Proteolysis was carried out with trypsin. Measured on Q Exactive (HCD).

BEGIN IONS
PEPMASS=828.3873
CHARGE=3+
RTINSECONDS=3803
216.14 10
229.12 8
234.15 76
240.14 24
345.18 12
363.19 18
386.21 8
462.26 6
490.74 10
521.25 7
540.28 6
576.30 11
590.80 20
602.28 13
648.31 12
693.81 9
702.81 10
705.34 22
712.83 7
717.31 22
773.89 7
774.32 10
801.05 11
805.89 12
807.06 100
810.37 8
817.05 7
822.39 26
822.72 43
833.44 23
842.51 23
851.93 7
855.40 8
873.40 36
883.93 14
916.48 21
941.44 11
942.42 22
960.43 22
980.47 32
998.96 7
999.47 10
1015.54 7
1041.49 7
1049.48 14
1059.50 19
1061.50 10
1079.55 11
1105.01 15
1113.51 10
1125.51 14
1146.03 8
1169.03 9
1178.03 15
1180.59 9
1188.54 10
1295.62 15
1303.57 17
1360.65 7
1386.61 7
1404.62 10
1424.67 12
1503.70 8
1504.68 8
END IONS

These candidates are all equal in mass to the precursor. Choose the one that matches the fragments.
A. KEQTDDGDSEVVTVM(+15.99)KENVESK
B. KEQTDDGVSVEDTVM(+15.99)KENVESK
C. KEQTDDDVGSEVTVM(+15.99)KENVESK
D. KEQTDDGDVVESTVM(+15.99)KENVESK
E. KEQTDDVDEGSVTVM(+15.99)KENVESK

Which one? B, KEQTDDGVSVEDTVM(+15.99)KENVESK.

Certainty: 99%
Interpreted peaks: y2 at 234.15; y3 at 363.19; y4 at 462.26; y5 at 576.30; y6 at 705.34; y7 at 833.44; y8 at 980.47; y8++ at 490.74; y9 at 1079.55; y9++ at 540.28; y10 at 1180.59; y10++ at 590.80; y11 at 1295.62; y11++ at 648.31; y12 at 1424.67; y12++ at 712.83; y14++ at 805.89; y16++ at 883.93; y17++ at 941.44; y18++ at 998.96; y19++ at 1049.48; y20++ at 1113.51; y21++ at 1178.03; b3 at 386.21; b5 at 602.28; b6 at 717.31; b8 at 873.40; b9 at 960.43; b10 at 1059.50; b11 at 1188.54; b12 at 1303.57; b13 at 1404.62; b13++ at 702.81; b14 at 1503.70; b20++ at 1125.51; b21++ at 1169.03; y2-H2O at 216.14; y3-H2O at 345.18; y8-CH4SO at 916.48; y9-CH4SO at 1015.54; y14-CH4SO++ at 773.89; y16-CH4SO++ at 851.93; y20-NH3++ at 1105.01; y21-CH4SO++ at 1146.03; b2-H2O at 240.14; b9-H2O at 942.42; b10-H2O at 1041.49; b10-H2O++ at 521.25; b13-H2O at 1386.61; b13-H2O++ at 693.81; precursor-CH4SO+++ at 807.06; precursor-H2O+++ at 822.39; precursor-NH3+++ at 822.72; internal VE at 229.12; y18++ M+1 at 999.47